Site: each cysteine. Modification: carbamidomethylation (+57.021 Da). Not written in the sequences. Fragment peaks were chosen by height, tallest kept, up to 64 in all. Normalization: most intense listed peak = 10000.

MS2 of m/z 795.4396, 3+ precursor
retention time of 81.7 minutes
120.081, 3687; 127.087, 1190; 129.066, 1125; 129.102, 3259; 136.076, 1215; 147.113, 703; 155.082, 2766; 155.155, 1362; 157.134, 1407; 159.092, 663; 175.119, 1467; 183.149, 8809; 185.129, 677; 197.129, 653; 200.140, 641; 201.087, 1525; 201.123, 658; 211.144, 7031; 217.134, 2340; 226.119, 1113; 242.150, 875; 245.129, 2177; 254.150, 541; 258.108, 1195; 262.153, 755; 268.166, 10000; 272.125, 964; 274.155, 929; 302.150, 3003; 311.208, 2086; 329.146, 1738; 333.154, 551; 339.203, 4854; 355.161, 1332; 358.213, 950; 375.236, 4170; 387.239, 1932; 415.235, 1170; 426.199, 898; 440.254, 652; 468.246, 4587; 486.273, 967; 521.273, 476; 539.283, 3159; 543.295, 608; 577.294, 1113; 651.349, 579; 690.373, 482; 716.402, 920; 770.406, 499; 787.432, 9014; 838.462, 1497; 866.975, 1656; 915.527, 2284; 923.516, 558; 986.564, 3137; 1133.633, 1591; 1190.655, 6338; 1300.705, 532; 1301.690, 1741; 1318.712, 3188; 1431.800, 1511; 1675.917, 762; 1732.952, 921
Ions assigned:
175.119  y1 +R
262.153  y2 +S
375.236  y3 +L
577.294  y5 +SD
690.373  y6 +I
787.432  y7 +P
915.527  y8 +K
986.564  y9 +A
1133.633  y10 +F
1190.655  y11 +G
1318.712  y12 +Q
1431.800  y13 +L
716.402  y13++
1675.917  y15 +PF
838.462  y15++
1732.952  y16 +G
866.975  y16++
923.516  y17++ +L
211.144  b2 +(+26)-IA
268.166  b3 +G
339.203  b4 +A
468.246  b5 +E
539.283  b6 +A
358.213  y3-NH3
770.406  y7-NH3
1300.705  y12-H2O
1301.690  y12-NH3
651.349  y12-NH3++
521.273  b6-H2O
183.149  a2
311.208  a4
440.254  a5
127.087  internal-GP-CO
129.066  internal-AG
155.082  internal-GP
157.134  internal-AL-CO
185.129  internal-AL
200.140  internal-AK
201.087  internal-AE
201.123  internal-IS
217.134  internal-PF-CO
242.150  internal-LQ
245.129  internal-PF
258.108  internal-GAE
272.125  internal-AEA
302.150  internal-GPF
329.146  internal-AGAE
333.154  internal-QGF
415.235  internal-LGPF
486.273  internal-PFLQ
543.295  internal-PFLQG
120.081  Imm-F
Shortlist:
- (+26)-IAGAEALGPFLQGFAKPISDLSR (prob. 90%)
PTMs: an acetaldehyde adduct on the N-terminus | Explained intensity: 89% | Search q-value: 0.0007 | From protein: Phosphate acetyltransferase (pta, Q73RP3) | Observed mass: 2383.297 Da

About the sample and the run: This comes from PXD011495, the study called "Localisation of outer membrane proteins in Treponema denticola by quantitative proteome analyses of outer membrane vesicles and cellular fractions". Material from Treponema denticola ATCC 35405 was analysed. The sample: strain: ATCC 35405. The protease used was trypsin. Mass spectrometer Q Exactive, fragmentation HCD.